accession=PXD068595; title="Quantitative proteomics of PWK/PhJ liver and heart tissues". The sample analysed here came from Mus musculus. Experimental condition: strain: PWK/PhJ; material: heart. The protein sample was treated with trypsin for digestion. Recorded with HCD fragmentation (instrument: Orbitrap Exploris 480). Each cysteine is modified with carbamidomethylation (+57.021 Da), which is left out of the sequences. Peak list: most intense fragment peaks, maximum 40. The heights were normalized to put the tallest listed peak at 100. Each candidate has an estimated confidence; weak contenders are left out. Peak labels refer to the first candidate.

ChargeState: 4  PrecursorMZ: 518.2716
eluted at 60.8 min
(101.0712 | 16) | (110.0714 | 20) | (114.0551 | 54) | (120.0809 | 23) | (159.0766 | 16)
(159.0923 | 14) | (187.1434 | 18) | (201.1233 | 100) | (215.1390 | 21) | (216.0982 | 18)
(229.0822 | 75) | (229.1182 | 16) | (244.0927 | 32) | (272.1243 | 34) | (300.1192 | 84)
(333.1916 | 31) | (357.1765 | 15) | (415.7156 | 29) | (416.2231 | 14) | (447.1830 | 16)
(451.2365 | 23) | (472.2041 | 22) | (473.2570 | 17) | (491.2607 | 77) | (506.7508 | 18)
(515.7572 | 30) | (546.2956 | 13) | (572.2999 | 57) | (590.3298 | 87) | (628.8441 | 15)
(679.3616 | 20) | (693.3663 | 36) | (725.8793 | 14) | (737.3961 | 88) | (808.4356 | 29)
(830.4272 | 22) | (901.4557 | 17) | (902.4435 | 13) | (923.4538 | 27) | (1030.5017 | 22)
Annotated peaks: 101.0712 (Imm-Q); 110.0714 (Imm-H); 120.0809 (Imm-F); 201.1233 (a2); 229.1182 (b2); 357.1765 (int. LNE); 415.7156 (y6^2+); 451.2365 (y7^2+); 472.2041 (b4); 506.7508 (y8-H2O^2+); 515.7572 (y8^2+); 546.2956 (y4); 572.2999 (y9^2+); 628.8441 (y10^2+); 679.3616 (y11^2+); 693.3663 (y5); 830.4272 (y6); 901.4557 (y7); 1030.5017 (y8)
Rank 1: DLNELQTLIEAHFENRK
How sure: 0.99
Close rivals: none close
Modifications: none; Elemental formula: C90H144N26O30; Mass error: +1.5 ppm; Bond coverage: 10 of 16; Source protein: Troponin T, cardiac muscle (Tnnt2, P50752); Protein positions: 111-127